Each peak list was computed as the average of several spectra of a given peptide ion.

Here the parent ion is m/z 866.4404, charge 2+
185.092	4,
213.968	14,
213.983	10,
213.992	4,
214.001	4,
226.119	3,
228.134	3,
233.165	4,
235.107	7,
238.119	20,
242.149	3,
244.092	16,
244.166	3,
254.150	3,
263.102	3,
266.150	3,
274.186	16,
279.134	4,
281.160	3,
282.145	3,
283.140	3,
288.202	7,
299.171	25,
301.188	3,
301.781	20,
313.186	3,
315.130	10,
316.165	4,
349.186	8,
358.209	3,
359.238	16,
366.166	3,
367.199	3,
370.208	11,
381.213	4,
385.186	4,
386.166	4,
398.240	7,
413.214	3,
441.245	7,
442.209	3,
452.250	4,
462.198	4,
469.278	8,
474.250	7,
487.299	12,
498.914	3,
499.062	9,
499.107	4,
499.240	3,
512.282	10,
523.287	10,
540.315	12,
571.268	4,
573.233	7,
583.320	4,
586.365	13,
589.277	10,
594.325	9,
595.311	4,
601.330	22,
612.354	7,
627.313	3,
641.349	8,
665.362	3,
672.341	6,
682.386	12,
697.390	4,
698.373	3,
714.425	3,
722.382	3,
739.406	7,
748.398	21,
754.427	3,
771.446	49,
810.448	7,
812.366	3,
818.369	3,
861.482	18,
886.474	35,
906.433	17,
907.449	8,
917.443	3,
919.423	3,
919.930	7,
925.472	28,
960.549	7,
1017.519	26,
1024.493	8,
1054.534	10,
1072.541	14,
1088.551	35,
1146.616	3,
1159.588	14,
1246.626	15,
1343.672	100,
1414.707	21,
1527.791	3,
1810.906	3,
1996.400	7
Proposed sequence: QAVVAAAAGADFIAPSAAM
Conf.: good, 95%
Other possibilities: none found
Molecular formula: C76H122N20O24S | Calculated mass: 1730.8662 Da | Share of listed intensity explained: 18% | Residues whose order the peaks leave open: Q1-V3, I13-M19
Labelled peaks: 281.16 b(3)-H2O | 282.15 b(3)-NH3 | 299.17 b(3) | 381.21 b(4)-NH3 | 398.24 b(4) | 452.25 b(5)-NH3 | 469.28 b(5) | 523.29 b(6)-NH3 | 540.32 b(6) | 594.33 b(7)-NH3 | 665.36 b(8)-NH3 | 682.39 b(8) | 722.38 b(9)-NH3 | 739.41 b(9) | 810.45 b(10) | 925.47 b(11) | 1054.53 b(12)-H2O | 1072.54 b(12)

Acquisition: Sample organism: Escherichia coli. MS/MS fragmentation: HCD.